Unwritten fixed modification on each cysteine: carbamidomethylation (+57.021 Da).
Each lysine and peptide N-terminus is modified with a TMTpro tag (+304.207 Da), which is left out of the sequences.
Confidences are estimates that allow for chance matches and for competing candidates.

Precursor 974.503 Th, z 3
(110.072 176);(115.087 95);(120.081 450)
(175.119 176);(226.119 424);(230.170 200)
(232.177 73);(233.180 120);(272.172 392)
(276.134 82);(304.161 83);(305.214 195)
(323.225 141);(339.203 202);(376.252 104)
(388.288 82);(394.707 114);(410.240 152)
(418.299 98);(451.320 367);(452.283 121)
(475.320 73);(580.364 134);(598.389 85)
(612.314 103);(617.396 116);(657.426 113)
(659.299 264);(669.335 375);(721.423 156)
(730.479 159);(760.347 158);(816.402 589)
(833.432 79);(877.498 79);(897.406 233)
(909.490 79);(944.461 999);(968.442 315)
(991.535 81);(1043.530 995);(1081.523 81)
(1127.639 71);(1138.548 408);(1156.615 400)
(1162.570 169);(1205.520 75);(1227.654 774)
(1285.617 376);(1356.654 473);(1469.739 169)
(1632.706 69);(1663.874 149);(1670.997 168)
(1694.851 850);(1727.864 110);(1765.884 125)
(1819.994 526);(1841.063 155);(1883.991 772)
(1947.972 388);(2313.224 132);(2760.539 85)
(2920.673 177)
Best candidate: FCGFQVLAPQIAFGIAHTPEEER
How sure: high, 99%
Mods: only the fixed ones | Calculated monoisotopic mass: 2920.4866 Da | Matched intensity: 62% | Protein match: NAD(P)H dehydrogenase [quinone] 1 (NQO1, A0A9F2WJJ3) | Stretches of unproven order: P9-Q10, P19-E21
Identified fragments:
110.072  Imm-H
120.081  Imm-F
175.119  y1
226.119  int(PQ)
276.134  int(FQ)
304.161  y2
305.214  whole tag
339.203  int(PQI)
410.240  int(LAPQ)
452.283  b1
612.314  b2
659.299  y5
669.335  b3
760.347  y6
816.402  b4
897.406  y7
944.461  b5
968.442  y8
1043.530  b6
1081.523  y9
1138.548  y10
1156.615  b7
1227.654  b8
1285.617  y11
1356.654  y12
1469.739  y13
1694.851  y15
1765.884  y16

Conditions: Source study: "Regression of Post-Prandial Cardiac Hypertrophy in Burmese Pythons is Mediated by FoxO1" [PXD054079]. The sample analysed here came from Python bivittatus. Recorded for this sample: material: heart ventricle tissue; mixed: pooled feeding timepoints (TMT multiplex). The protease here was trypsin. The experiment used Q Exactive HF-X as its mass spectrometer. These are deconvoluted peaks, so an ion of higher charge, the precursor included, can appear at its 1+ m/z.